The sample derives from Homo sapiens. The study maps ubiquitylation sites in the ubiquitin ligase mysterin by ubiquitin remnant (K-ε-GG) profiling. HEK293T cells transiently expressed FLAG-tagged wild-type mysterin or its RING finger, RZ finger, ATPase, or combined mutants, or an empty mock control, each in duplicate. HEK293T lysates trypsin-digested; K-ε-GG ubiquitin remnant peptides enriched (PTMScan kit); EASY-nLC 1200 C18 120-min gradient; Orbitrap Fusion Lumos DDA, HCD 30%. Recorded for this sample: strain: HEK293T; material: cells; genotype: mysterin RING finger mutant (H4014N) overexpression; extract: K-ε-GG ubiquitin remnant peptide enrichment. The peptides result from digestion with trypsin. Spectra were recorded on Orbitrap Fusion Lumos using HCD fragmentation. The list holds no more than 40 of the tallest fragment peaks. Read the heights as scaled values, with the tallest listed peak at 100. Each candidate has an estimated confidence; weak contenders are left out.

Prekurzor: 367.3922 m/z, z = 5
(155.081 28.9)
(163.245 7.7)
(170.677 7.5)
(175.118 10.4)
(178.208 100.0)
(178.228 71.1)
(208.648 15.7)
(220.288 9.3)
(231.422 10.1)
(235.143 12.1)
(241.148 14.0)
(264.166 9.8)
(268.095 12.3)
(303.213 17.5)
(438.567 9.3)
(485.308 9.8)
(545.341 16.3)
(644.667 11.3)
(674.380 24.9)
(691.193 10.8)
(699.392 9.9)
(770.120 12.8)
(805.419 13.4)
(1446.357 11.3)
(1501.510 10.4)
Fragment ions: 175.12 (y(1)), 303.21 (y(2)), 545.34 (y(4)), 674.38 (y(5)), 805.42 (y(6)), 264.17 (y(4)-H2O++)
Candidate sequences:
- EAYVHK[+114.0429]SVMEELKR	0.90
PTMs: a diglycine remnant of ubiquitin on K6
Elemental formula: C79H129N23O25S
Monoisotopic mass: 1831.9251 Da
Precursor error: -0.2 ppm
Explained intensity: 20%
Backbone bonds with an ion: 5 of 13
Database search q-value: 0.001
Order not shown by the fragments: E1-V8, E11-L12